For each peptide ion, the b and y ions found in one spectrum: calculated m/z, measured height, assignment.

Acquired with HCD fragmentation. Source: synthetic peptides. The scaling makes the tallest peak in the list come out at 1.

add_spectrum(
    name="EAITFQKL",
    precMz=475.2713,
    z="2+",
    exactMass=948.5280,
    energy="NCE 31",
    peakList=[(132.102, 0.110, "y1"), (201.087, 0.450, "b2"), (260.197, 0.820, "y2"), (268.166, 0.280, "y4++"), (314.171, 0.040, "b3"), (318.689, 0.060, "y5++"), (388.255, 0.270, "y3"), (535.324, 0.490, "y4"), (636.372, 1.000, "y5"), (749.456, 0.230, "y6"), (820.493, 0.050, "y7")]
)

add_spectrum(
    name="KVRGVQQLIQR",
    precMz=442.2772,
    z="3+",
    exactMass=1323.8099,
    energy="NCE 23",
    peakList=[(303.178, 0.250, "y2"), (334.714, 0.250, "b6++"), (398.743, 0.500, "b7++"), (416.262, 1.000, "y3"), (441.293, 0.250, "b4"), (455.285, 0.750, "b8++"), (529.346, 0.750, "y4"), (598.865, 0.750, "y10++"), (657.404, 0.500, "y5")]
)

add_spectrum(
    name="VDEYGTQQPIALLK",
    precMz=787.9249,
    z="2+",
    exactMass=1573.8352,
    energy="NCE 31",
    peakList=[(147.113, 0.180, "y1"), (215.103, 0.670, "b2"), (260.197, 0.300, "y2"), (344.145, 0.640, "b3"), (373.281, 0.190, "y3"), (444.318, 0.350, "y4"), (507.209, 0.060, "b4"), (557.402, 0.020, "y5"), (564.230, 0.010, "b5"), (616.356, 0.050, "y11++"), (654.455, 1.000, "y6"), (665.278, 0.020, "b6"), (782.513, 0.210, "y7"), (793.336, 0.040, "b7"), (910.572, 0.240, "y8"), (921.395, 0.050, "b8"), (1011.620, 0.280, "y9"), (1068.641, 0.860, "y10"), (1202.569, 0.010, "b11"), (1231.704, 0.270, "y11"), (1360.747, 0.050, "y12"), (1475.774, 0.020, "y13")]
)

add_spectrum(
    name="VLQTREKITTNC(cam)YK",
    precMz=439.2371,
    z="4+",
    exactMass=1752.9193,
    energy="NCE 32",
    peakList=[(147.113, 0.190, "y1"), (213.160, 0.080, "b2"), (310.176, 0.170, "y2"), (343.152, 0.020, "y5++"), (357.217, 0.020, "b9+++"), (393.676, 0.030, "y6++"), (450.218, 0.020, "y7++"), (470.207, 0.230, "y3"), (471.910, 0.050, "y11+++"), (482.257, 0.010, "b12+++"), (514.266, 0.030, "y8++"), (514.596, 0.310, "y12+++"), (552.291, 0.830, "y13+++"), (584.250, 0.320, "y4"), (656.838, 0.050, "y10++"), (685.297, 0.530, "y5"), (707.361, 0.620, "y11++"), (771.391, 0.390, "y12++"), (786.345, 1.000, "y6"), (899.429, 0.140, "y7")]
)

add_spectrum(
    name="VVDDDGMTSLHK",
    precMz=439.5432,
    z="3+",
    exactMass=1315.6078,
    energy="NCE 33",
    peakList=[(147.113, 0.320, "y1"), (199.144, 0.310, "b2"), (242.648, 0.020, "y4++"), (284.172, 0.900, "y2"), (293.171, 0.060, "y5++"), (314.171, 0.030, "b3"), (358.692, 0.030, "y6++"), (387.202, 0.110, "y7++"), (397.256, 0.180, "y3"), (429.198, 0.040, "b4"), (444.716, 0.150, "y8++"), (484.288, 0.430, "y4"), (502.229, 0.080, "y9++"), (544.225, 0.020, "b5"), (559.743, 0.180, "y10++"), (585.336, 1.000, "y5"), (601.246, 0.030, "b6"), (609.277, 0.060, "y11++"), (716.376, 0.220, "y6"), (773.397, 0.540, "y7"), (888.424, 0.340, "y8"), (1003.451, 0.210, "y9"), (1118.478, 0.200, "y10")]
)

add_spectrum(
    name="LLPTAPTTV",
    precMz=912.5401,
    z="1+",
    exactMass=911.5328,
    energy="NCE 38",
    peakList=[(118.086, 0.030, "y1"), (219.134, 0.520, "y2"), (227.175, 0.170, "b2"), (320.182, 0.180, "y3"), (324.228, 0.030, "b3"), (417.234, 1.000, "y4"), (425.276, 0.020, "b4"), (488.271, 0.190, "y5"), (496.313, 0.020, "b5"), (686.372, 0.090, "y7")]
)